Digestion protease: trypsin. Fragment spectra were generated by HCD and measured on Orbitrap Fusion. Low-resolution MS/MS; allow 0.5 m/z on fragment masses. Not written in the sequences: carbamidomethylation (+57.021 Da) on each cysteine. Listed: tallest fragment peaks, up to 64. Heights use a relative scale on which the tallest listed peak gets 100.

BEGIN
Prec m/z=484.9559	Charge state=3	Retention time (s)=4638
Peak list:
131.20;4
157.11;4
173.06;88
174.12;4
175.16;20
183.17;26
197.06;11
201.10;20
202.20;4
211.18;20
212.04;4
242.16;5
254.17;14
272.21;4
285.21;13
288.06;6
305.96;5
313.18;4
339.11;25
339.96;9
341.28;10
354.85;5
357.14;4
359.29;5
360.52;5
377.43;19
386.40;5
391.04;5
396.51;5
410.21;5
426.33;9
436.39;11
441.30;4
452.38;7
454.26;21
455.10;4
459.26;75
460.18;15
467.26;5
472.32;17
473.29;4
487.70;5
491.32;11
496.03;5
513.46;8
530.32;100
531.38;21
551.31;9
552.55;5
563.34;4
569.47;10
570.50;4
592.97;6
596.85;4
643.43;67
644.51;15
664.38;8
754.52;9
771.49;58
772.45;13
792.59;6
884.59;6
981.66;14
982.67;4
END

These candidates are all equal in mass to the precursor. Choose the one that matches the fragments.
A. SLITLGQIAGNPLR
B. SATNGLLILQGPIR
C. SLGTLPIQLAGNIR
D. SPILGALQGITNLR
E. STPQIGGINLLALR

Answer: C

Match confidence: 99%
Fragment assignments: y5 (530.32); a2 (173.06); y4 (459.26); y6 (643.43); y7 (771.49); b2-H2O (183.17); y5 M+1 (531.38); b5-H2O (454.26); b2 (201.10); y1 (175.16); b5 (472.32); y6 M+1 (644.51); y4 M+1 (460.18); y9 (981.66); b6++ (285.21); y7 M+1 (772.45); y9++ (491.32); b4-H2O (341.28); b6 (569.47); b6-H2O (551.31); y8 (884.59); b4 (359.29); y7++ (386.40); b5-H2O M+1 (455.10); y1-H2O (157.11); b6 M+1 (570.50); y9 M+1 (982.67); y4-H2O (441.30); b5 M+1 (473.29)